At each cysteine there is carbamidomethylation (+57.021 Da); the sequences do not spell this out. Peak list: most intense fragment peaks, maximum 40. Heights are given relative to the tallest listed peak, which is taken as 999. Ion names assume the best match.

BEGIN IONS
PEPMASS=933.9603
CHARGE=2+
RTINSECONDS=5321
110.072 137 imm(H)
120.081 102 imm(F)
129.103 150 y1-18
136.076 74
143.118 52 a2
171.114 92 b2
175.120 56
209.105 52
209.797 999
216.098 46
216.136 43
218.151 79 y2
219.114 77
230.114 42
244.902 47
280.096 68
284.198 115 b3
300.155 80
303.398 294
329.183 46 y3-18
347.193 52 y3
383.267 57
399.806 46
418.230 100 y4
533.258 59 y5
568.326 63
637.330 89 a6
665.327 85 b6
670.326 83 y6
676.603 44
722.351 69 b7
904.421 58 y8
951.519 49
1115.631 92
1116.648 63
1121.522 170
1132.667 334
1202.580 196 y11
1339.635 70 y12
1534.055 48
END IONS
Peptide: GLIDEHGLQSFHDAEAK
Match confidence: confident, 99%
Modified residues: none | Molecular formula: C81H123N23O28 | Calculated monoisotopic mass: 1865.8908 Da | Species: Drosophila melanogaster | Order not shown by the fragments: G1-L2, D4-E5, L8-Q9, S10-F11, A16-K17

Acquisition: The sample comes from Drosophila melanogaster. Proteins were subjected to digestion with trypsin. Tandem mass spectra were obtained by HCD.